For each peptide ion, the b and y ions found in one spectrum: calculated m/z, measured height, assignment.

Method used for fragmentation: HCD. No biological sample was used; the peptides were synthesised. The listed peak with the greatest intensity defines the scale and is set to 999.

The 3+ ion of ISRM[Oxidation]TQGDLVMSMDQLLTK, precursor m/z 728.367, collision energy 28
1066.527:999 "y9"
935.487:942 "y8"
453.211:538 "b8^2+"
509.753:535 "b9^2+"
1018.499:511 "b9"
905.415:443 "b8"
848.455:376 "y7"
1117.567:310 "b10"
717.414:305 "y6"
559.287:238 "b10^2+"
248.160:193 "y2"
1165.596:179 "y10"
147.113:125 "y1"
533.767:116 "y9^2+"
361.245:110 "y3"
602.387:110 "y5"
201.123:77 "b2"
624.807:73 "b11^2+"
733.366:68 "b6"
474.329:63 "y4"
605.308:36 "b5"
790.388:25 "b7"
357.224:24 "b3"
668.323:24 "b12^2+"
367.187:23 "b6^2+"

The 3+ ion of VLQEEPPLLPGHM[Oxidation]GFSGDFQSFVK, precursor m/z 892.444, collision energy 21
1039.014:999 "y19^2+"
599.304:409 "b5"
828.877:281 "y15^2+"
341.218:157 "b3"
470.261:115 "b4"
1168.057:113 "y21^2+"
213.160:104 "b2"
1103.536:94 "y20^2+"
885.419:65 "y16^2+"
990.488:58 "y18^2+"
1019.577:57 "b9"
1232.086:46 "y22^2+"
581.282:40 "y10^2+"
906.493:20 "b8"
755.409:19 "y6"
1656.748:17 "y15"
696.356:16 "b6"
1014.489:13 "y9"
831.421:8 "b15^2+"
246.181:8 "y2"
927.457:8 "y8"
941.961:7 "y17^2+"
751.840:7 "y13^2+"
480.282:6 "y4"
147.113:6 "y1"
780.351:5 "y14^2+"
1218.579:5 "y11"
1365.614:5 "y12"
1215.575:4 "b22^2+"
1161.557:3 "y10"
729.376:3 "b13^2+"

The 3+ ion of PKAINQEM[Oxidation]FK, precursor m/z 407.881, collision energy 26
570.259:999 "y4"
441.217:735 "y3"
226.155:558 "b2"
410.276:557 "b4"
698.318:471 "y5"
294.181:385 "y2"
147.113:255 "y1"
562.792:252 "y9^2+"
262.663:249 "b5^2+"
297.192:196 "b3"
524.319:171 "b5"
326.692:96 "b6^2+"
349.663:86 "y5^2+"
812.361:70 "y6"
391.214:60 "b7^2+"
652.378:55 "b6"
464.731:46 "b8^2+"
406.684:43 "y6^2+"
928.456:22 "b8"
285.633:20 "y4^2+"
781.420:9 "b7"
925.445:9 "y7"
205.642:7 "b4^2+"

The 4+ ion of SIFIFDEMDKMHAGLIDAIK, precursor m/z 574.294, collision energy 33
917.447:999 "y16^2+"
201.123:536 "b2"
843.913:444 "y15^2+"
147.113:338 "y1"
786.400:285 "y14^2+"
800.488:276 "y8"
729.451:269 "y7"
937.547:245 "y9"
331.234:240 "y3"
611.967:211 "y16^3+"
721.878:177 "y13^2+"
260.197:166 "y2"
598.845:156 "y11^2+"
446.261:154 "y4"
1068.587:129 "y10"
656.358:114 "y12^2+"
649.662:96 "y17^3+"
469.277:93 "y9^2+"
348.192:91 "b3"
559.345:80 "y5"
562.945:58 "y15^3+"
973.989:55 "y17^2+"
698.685:39 "y18^3+"
672.429:22 "y6"
1311.709:21 "y12"
1196.682:19 "y11"
534.797:16 "y10^2+"

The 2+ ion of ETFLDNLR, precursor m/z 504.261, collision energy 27
517.273:999 "y4"
630.357:562 "y5"
777.425:399 "y6"
402.246:220 "y3"
389.216:161 "y6^2+"
231.098:105 "b2"
175.119:67 "y1"
288.203:61 "y2"
315.682:52 "y5^2+"
378.166:31 "b3"
878.473:21 "y7"
439.740:21 "y7^2+"
491.250:4 "b4"

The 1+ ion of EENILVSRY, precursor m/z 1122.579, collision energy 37
373.135:999 "b3"
486.219:456 "b4"
259.092:298 "b2"
941.505:171 "b8"
864.494:124 "y7"
599.304:112 "b5"
425.214:79 "y3"
993.536:70 "y8"
338.182:61 "y2"
524.283:45 "y4"
750.451:43 "y6"
637.367:40 "y5"
698.372:32 "b6"
182.081:7 "y1"

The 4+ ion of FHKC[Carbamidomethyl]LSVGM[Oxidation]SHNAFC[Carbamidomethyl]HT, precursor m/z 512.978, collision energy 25
589.229:999 "y10^2+"
638.763:584 "y11^2+"
682.280:526 "y12^2+"
634.612:420 "y16^3+"
588.925:389 "y15^3+"
285.135:290 "b2"
343.676:259 "b5^2+"
387.192:226 "b6^2+"
472.217:216 "b12^3+"
436.726:177 "b7^2+"
749.304:159 "y6"
495.896:138 "b13^3+"
564.224:109 "y4"
816.874:106 "b14^2+"
434.202:99 "b11^3+"
686.344:84 "b5"
573.260:82 "b4"
598.262:75 "b15^3+"
257.124:69 "y2"
120.066:67 "y1"
487.201:62 "y8^2+"
773.376:58 "b6"
417.155:55 "y3"
544.919:53 "b14^3+"
287.134:43 "b4^2+"
560.719:31 "y9^2+"
818.837:30 "y14^2+"
426.178:30 "y11^3+"
743.340:27 "b13^2+"
738.822:26 "y13^2+"
973.394:24 "y8"
546.227:24 "y14^3+"
896.889:22 "b15^2+"
413.230:20 "b3"
455.189:20 "y12^3+"
443.685:20 "y7^2+"
375.155:15 "y6^2+"

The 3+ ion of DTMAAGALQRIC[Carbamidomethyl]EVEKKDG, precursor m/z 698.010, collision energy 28
801.917:999 "y14^2+"
837.436:961 "y15^2+"
872.954:848 "y16^2+"
938.474:328 "y17^2+"
217.082:286 "b2"
419.159:262 "b4"
348.122:222 "b3"
737.888:190 "y12^2+"
773.406:153 "y13^2+"
319.161:131 "y3"
490.197:107 "b5"
447.256:84 "y4"
681.346:72 "y11^2+"
617.316:65 "y10^2+"
576.299:53 "y5"
618.255:35 "b7"
675.367:34 "y6"
482.724:26 "y8^2+"
804.410:23 "y7"
547.218:21 "b6"
508.253:21 "b10^2+"
951.482:18 "b17^2+"

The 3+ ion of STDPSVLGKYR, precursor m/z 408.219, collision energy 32
636.383:999 "y5"
523.299:933 "y4"
460.272:812 "y8^2+"
822.483:608 "y7"
735.451:362 "y6"
189.087:240 "b2"
411.745:139 "y7^2+"
175.119:120 "y1"
338.182:108 "y2"
517.785:105 "y9^2+"
919.536:93 "y8"
318.695:85 "y5^2+"
466.277:80 "y3"
368.229:59 "y6^2+"
262.153:34 "y4^2+"
304.114:21 "b3"
568.309:13 "y10^2+"
401.167:7 "b4"
587.267:6 "b6"
488.199:5 "b5"
233.642:5 "y3^2+"

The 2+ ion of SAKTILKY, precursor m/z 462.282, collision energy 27
614.387:999 "b6"
182.081:790 "y1"
383.247:770 "y6^2+"
310.176:706 "y2"
501.303:513 "b5"
637.392:463 "y5"
765.487:274 "y6"
159.076:263 "b2"
388.219:241 "b4"
423.260:235 "y3"
418.766:223 "y7^2+"
371.745:190 "b7^2+"
742.482:177 "b7"
287.171:159 "b3"
536.344:132 "y4"
836.524:19 "y7"
307.697:7 "b6^2+"

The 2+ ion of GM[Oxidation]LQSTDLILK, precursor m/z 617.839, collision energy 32
205.064:999 "b2"
789.472:741 "y7"
1030.614:512 "y9"
917.530:347 "y8"
260.197:248 "y2"
318.148:201 "b3"
702.440:142 "y6"
147.113:141 "y1"
373.281:119 "y3"
486.365:109 "y4"
601.392:66 "y5"
446.207:26 "b4"
515.811:20 "y9^2+"
459.269:10 "y8^2+"
589.328:9 "y10^2+"
862.398:8 "b8"
533.239:7 "b5"
975.482:5 "b9"

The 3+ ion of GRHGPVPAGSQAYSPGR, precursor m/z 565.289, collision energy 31
604.331:999 "b6"
650.326:725 "y6"
579.289:667 "y5"
545.767:599 "y11^2+"
302.669:429 "b6^2+"
522.770:389 "b11^2+"
558.289:375 "b12^2+"
416.225:366 "y4"
922.438:351 "y9"
351.189:322 "b3"
351.196:322 "b7^2+"
778.384:295 "y7"
329.193:257 "y3"
386.714:244 "b8^2+"
415.225:185 "b9^2+"
458.741:173 "b10^2+"
772.421:144 "b8"
865.416:139 "y8"
993.475:138 "y10"
1090.528:117 "y11"
408.210:111 "b4"
829.443:90 "b9"
253.135:82 "b5^2+"